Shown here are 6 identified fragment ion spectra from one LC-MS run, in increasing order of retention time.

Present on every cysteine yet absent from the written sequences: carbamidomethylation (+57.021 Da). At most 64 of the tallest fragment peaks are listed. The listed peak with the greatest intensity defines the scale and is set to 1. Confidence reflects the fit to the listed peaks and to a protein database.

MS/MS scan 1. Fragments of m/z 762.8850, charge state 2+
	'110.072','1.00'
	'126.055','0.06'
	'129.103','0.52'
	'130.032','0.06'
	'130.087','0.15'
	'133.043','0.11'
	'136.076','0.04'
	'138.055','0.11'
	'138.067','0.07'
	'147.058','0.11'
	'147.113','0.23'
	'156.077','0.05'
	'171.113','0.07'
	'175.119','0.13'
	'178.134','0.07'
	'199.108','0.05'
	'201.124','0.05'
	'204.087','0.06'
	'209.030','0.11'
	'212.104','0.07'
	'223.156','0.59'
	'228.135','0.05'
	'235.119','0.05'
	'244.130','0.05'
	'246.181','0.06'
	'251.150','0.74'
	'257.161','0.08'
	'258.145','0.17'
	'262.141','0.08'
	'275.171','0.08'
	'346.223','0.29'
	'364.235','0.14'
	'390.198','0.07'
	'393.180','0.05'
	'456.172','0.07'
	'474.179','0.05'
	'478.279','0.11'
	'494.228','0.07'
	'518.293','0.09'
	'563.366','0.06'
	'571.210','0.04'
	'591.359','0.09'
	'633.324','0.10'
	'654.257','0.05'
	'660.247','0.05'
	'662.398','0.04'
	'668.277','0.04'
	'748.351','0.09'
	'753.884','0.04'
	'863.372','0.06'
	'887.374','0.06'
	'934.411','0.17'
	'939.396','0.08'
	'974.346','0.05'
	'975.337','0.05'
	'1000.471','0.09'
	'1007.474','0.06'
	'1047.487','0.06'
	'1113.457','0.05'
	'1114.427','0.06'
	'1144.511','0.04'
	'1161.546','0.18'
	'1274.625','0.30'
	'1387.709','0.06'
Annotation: H immonium (110.072); y1-H2O (129.103); y1-NH3 (130.087); y1 (147.113); a2 (223.156); internal IN (228.135); internal DK (244.130); b2 (251.150); y2-H2O (257.161); y2-NH3 (258.145); y2 (275.171); b3-H2O (346.223); b3 (364.235); y3 (390.198); internal DDDK (474.179); b4 (478.279); y4 (518.293); a5 (563.366); b5 (591.359); y5 (633.324); b6 (662.398); y6 (748.351); parent-H2O(2+) (753.884); y7 (863.372); y8 (934.411); b9 (1007.474); y9 (1047.487); y10-NH3 (1144.511); y10 (1161.546); y11 (1274.625); y12 (1387.709)
Matches:
  HLINIADDDKDQK [almost certain, 99%]
Chemical formula: C64H105N19O24
Organism: Trichuris suis
Order not shown by the fragments: none

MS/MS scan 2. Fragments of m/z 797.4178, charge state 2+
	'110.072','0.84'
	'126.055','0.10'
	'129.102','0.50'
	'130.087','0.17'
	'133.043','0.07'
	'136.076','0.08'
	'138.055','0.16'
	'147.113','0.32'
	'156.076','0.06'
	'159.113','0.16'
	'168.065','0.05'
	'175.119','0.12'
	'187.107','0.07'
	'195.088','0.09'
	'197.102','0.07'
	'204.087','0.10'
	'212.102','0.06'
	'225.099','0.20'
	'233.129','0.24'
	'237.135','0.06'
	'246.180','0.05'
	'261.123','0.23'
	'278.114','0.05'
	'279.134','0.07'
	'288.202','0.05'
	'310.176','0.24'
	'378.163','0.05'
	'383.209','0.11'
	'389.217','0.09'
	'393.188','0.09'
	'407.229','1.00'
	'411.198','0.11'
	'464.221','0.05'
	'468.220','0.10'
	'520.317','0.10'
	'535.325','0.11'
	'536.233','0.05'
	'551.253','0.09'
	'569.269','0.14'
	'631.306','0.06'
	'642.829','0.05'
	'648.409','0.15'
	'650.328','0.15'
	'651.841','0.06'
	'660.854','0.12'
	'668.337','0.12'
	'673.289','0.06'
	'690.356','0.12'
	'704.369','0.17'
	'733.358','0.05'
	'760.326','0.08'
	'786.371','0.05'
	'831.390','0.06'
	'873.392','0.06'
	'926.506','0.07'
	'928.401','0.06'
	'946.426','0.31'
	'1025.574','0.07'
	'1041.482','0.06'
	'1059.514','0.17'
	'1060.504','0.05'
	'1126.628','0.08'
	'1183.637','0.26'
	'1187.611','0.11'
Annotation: H immonium (110.072); y1-H2O (129.102); y1-NH3 (130.087); Y immonium (136.076); y1 (147.113); a2 (159.113); b2 (187.107); internal HG (195.088); internal SH-CO (197.102); internal SH (225.099); internal PY-CO (233.129); internal PY (261.123); y2 (310.176); y3-H2O (389.217); b4-H2O (393.188); y3 (407.229); b4 (411.198); b5 (468.220); y4 (535.325); b6-H2O (551.253); b6 (569.269); b12(2+) (642.829); y5 (648.409); b7-H2O (650.328); y11-H2O(2+) (651.841); y11(2+) (660.854); b7 (668.337); y12(2+) (704.369); y7 (926.506); b9 (946.426); y8 (1025.574); b10 (1059.514); y9 (1126.628); y10 (1183.637); b11 (1187.611)
Matches:
  SVSHGTVYDLKPYK [almost certain, 99%]
Chemical formula: C73H112N18O22
Order not shown by the fragments: S1-V2, Y8-D9

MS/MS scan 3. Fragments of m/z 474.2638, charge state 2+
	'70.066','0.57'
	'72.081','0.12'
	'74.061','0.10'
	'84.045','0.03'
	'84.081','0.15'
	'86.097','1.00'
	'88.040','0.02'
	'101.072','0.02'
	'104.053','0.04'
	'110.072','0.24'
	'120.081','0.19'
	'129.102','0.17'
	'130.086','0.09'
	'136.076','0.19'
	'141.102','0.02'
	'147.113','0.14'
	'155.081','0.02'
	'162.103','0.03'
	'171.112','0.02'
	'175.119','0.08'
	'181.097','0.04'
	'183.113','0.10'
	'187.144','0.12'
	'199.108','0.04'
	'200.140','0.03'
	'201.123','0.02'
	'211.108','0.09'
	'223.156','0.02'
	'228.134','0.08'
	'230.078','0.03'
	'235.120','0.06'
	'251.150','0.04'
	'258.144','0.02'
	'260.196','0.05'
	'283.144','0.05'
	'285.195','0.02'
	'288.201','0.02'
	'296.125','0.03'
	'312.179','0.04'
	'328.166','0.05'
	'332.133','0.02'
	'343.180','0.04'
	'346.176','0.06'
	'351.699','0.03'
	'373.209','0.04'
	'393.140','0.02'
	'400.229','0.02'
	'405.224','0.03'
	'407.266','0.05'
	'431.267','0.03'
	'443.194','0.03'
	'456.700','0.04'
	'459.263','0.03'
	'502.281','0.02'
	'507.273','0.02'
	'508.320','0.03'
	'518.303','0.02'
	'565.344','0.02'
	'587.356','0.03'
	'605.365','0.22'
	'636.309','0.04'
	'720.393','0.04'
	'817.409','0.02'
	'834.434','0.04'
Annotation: P immonium (70.066); T immonium (74.061); K-NH3 immonium (84.081); L/I immonium (86.097); D immonium (88.040); F immonium (120.081); y1-H2O (129.102); y1-NH3 (130.086); y1 (147.113); internal PT-CO (171.112); internal PT-H2O (181.097); internal PT (199.108); a2 (200.140); b2-NH3 (211.108); b2 (228.134); internal ND (230.078); y2 (260.196); internal PTF-H2O (328.166); internal PTF (346.176); y6-H2O(2+) (351.699); y3 (407.266); internal PTFL (459.263); y5-H2O (587.356); y5 (605.365); y6 (720.393); y7-NH3 (817.409); y7 (834.434)
Matches:
  LNDPTFLK [almost certain, 99%]
Chemical formula: C44H70N10O13
Order not shown by the fragments: P4-T5

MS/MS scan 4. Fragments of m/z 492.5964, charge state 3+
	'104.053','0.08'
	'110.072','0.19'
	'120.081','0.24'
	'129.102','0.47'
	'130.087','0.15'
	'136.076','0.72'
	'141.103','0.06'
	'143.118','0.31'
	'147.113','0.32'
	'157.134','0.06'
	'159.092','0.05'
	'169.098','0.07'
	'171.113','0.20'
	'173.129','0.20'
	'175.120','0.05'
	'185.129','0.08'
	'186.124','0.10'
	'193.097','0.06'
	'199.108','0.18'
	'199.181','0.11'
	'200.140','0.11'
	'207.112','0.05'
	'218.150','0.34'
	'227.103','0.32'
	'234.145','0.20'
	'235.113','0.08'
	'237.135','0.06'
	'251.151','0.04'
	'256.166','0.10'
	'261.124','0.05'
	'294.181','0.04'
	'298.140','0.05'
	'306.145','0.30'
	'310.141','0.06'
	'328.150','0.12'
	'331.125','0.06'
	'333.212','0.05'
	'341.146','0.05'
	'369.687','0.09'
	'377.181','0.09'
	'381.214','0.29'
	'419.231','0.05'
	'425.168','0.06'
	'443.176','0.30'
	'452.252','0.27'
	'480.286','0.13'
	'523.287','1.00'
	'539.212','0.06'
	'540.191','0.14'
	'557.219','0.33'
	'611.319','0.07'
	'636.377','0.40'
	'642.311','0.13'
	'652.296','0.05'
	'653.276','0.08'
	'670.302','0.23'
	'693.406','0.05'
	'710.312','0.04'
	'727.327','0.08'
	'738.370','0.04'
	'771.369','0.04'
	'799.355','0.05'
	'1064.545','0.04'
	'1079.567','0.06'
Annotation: y1-H2O (129.102); y1-NH3 (130.087); Y immonium (136.076); internal AP-CO (141.103); a2 (143.118); y1 (147.113); internal IA-CO (157.134); internal AP (169.098); b2 (171.113); internal IA (185.129); internal PE-CO (199.108); y2-H2O (200.140); y2 (218.150); internal PE (227.103); internal IAA (256.166); internal APE (298.140); internal AAY (306.145); internal PET-H2O (310.141); internal PET (328.150); internal TDN (331.125); internal AAYA (377.181); y3 (381.214); internal IAAY (419.231); internal PETD (443.176); y4 (452.252); y5 (523.287); internal PETDN (557.219); y6 (636.377); internal PETDNL (670.302); b7 (727.327); y10 (1079.567)
Matches:
  VAPETDNLIAAYAK [almost certain, 99%]
Chemical formula: C66H106N16O22
Organism: Trichuris suis
Order not shown by the fragments: V1-A2, P3-E4, T5-N7

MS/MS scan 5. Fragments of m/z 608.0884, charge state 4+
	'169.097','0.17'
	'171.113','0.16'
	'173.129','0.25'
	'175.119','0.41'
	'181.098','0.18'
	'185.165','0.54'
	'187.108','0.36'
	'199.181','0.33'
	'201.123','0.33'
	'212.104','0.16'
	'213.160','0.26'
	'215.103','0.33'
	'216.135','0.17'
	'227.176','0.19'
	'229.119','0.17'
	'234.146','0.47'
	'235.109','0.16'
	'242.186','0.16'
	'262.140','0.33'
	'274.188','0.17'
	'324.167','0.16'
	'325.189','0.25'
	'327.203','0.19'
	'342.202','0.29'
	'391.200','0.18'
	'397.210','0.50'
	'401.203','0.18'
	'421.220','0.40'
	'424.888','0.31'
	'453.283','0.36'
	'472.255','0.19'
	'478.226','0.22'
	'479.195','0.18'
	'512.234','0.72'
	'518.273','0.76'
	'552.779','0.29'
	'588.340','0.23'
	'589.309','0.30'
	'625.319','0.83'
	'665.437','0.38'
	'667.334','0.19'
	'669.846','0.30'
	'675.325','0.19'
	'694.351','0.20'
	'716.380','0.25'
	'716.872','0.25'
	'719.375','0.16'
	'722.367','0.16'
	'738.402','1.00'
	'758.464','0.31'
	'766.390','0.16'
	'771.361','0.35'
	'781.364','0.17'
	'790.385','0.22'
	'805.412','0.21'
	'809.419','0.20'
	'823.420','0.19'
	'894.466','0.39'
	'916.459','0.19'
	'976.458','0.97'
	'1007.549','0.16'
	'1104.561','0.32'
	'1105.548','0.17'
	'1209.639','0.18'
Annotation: a2 (185.165); internal PGG (212.104); b2 (213.160); y2 (262.140); internal PGGL (325.189); internal LNV (327.203); internal SVVD (401.203); internal PGGLF (472.255); y10(2+) (552.779); y5 (588.340); b7 (665.437); y13(2+) (716.380); y7 (790.385); y15(2+) (809.419); y9 (976.458); y10 (1104.561)
Matches:
  VLKPGGLFSVVDIKGESDLNVDK [highly likely, 90%]
Chemical formula: C109H181N27O35
Organism: Trichuris suis
Order not shown by the fragments: V1-L2, K3-L7, S9-V10, V11-I13, G15-E16, S17-D18, L19-V21, D22-K23
Probably mixed in: FDKFHQLFGTPDGSILIDYSK [z=4] - y2 (234.146); b3 (391.200); y3 (397.210); y4 (512.234); y5 (625.319); b5 (675.325); y6 (738.402)

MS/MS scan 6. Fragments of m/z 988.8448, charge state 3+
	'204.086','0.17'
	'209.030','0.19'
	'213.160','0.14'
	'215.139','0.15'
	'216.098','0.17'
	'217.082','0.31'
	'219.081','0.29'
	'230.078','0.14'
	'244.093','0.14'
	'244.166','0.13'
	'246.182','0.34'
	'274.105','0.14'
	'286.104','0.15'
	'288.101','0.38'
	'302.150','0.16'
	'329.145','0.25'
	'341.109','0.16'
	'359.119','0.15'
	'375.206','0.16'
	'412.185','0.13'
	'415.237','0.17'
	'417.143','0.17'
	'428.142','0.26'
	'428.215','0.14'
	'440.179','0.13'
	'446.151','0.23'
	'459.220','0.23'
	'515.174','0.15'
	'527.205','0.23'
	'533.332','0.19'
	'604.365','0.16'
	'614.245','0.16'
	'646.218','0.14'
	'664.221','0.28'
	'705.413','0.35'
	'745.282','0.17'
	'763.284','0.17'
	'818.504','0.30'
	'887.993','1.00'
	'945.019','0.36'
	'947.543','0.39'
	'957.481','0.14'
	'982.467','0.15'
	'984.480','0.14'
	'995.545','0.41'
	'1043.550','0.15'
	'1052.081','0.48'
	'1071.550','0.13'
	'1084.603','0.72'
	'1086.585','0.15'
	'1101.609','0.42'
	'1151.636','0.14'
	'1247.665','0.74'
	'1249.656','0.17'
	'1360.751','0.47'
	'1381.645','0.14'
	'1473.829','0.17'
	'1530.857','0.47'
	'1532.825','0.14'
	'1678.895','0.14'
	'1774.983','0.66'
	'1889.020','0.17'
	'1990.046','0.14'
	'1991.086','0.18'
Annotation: internal VL (213.160); y4-NH3(2+) (215.139); internal TN (216.098); internal SE (217.082); b2 (219.081); internal GGD (230.078); internal EGG (244.093); y2 (246.182); internal SEG (274.105); b3-H2O (288.101); internal PFG (302.150); internal GGDV (329.145); internal EGGD (359.119); internal PFGL (415.237); b4-H2O (417.143); y5 (533.332); y6 (604.365); b7-H2O (646.218); b7 (664.221); y7 (705.413); b8-H2O (745.282); b8 (763.284); y8 (818.504); y16(2+) (887.993); y17(2+) (945.019); y9 (947.543); y18(2+) (995.545); y19-NH3(2+) (1043.550); y19(2+) (1052.081); y10 (1084.603); y20(2+) (1101.609); y11 (1247.665); y12 (1360.751); y13 (1473.829); y14 (1530.857); y16 (1774.983); y17 (1889.020); y18 (1990.046)
Matches:
  MSSEGGDVVLTNPFGLLYHEITASSLVK [highly likely, 90%]
Chemical formula: C132H210N32O43S
Organism: Trichuris suis
Order not shown by the fragments: M1-S2, S3-D7, P13-F14, S24-L26, V27-K28

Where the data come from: Taxonomy: Trichuris suis. Protein cleavage by trypsin. Instrument: Q Exactive.